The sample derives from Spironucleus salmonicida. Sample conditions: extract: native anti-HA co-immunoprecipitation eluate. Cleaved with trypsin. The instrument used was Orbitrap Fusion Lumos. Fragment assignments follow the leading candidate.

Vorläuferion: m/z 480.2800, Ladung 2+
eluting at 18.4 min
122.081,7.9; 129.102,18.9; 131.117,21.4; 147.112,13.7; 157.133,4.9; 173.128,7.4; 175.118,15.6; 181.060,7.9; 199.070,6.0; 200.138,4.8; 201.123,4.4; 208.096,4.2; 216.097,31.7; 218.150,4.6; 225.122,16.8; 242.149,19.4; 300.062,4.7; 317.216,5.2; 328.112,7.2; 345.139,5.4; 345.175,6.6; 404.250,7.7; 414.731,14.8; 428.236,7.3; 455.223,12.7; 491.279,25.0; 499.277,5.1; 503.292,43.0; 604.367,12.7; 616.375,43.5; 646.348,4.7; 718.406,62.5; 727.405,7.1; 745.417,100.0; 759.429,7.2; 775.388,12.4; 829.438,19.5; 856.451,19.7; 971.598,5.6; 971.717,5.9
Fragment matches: 147.112 = y1, 317.216 = y3, 404.250 = y4, 491.279 = y5, 604.367 = y6, 718.406 = y7, 242.149 = b2, 129.102 = y1-H2O, 829.438 = y8-NH3, 414.731 = y8-H2O(2+), 225.122 = b2-NH3, 345.175 = int(SSAV)
Match: LQNISSAVK (probable)
Modifications: none; Elemental formula: C41H74N12O14; Cleavages seen: 6 of 8; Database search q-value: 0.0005; Protein match: DBF4-type domain-containing protein (SS50377_15091, V6LMY4); Residues: 1082-1090; Protein's organism: Spironucleus salmonicida; Stretches of unproven order: L1-Q2, A7-V8
Likely co-fragmented peptide: SQELSQLR/2 at m/z 480.76, with 175.118 = y1, 216.097 = b2, 345.139 = b3, 503.292 = y4, 616.375 = y5, 745.417 = y6